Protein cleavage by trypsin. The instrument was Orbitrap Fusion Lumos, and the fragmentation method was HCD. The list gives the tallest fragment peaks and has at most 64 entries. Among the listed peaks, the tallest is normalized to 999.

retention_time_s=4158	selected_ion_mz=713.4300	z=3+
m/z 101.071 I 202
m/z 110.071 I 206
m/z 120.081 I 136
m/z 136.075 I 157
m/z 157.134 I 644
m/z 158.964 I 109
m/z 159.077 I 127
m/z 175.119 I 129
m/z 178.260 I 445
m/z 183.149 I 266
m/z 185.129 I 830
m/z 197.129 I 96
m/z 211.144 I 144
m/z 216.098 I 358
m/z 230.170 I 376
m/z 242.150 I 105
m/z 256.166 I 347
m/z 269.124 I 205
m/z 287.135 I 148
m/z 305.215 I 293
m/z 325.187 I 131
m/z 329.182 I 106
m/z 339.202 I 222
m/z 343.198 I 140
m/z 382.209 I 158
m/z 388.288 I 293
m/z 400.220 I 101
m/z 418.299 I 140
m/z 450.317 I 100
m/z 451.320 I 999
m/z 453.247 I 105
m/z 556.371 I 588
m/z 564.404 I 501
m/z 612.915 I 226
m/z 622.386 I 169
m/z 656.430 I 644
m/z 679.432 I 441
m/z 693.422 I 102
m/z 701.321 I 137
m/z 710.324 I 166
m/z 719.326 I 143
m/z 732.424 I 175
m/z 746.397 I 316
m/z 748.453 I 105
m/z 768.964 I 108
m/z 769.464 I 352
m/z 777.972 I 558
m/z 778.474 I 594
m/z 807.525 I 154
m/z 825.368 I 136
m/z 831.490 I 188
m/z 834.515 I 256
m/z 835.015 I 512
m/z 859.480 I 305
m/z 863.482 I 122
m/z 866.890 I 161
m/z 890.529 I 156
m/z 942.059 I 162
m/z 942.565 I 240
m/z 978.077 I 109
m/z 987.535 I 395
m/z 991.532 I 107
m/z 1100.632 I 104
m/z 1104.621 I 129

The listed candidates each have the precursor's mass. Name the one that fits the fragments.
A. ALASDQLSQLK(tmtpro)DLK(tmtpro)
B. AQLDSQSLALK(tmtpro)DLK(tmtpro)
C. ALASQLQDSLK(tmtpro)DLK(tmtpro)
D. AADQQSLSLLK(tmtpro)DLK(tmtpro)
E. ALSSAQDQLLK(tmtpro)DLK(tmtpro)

Pick C, ALASQLQDSLK(tmtpro)DLK(tmtpro). A count of matched b and y ions gives 9 for A, 5 for B, 12 for C, 5 for D and 7 for E.

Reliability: very high, 99%
What each peak is: 101.071 -> imm. Q; 157.134 -> a2; 159.077 -> int. AS; 185.129 -> b2; 216.098 -> int. SQ; 242.150 -> int. QL; 256.166 -> b3; 269.124 -> int. ASQ-H2O; 287.135 -> int. ASQ; 305.215 -> intact tag; 325.187 -> b4-H2O; 329.182 -> int. SQL; 343.198 -> b4; 400.220 -> int. LASQ; 451.320 -> y1; 453.247 -> b5-H2O; 556.371 -> y4^2; 564.404 -> y2; 612.915 -> y5^2; 656.430 -> y6^2; 679.432 -> y3; 748.453 -> int. DSLK(tmtpro); 768.964 -> y8-H2O^2; 769.464 -> y8-NH3^2; 777.972 -> y8^2; 778.474 -> y8^2 13C; 834.515 -> y9^2; 835.015 -> y9^2 13C; 942.059 -> y11^2; 942.565 -> y11^2 13C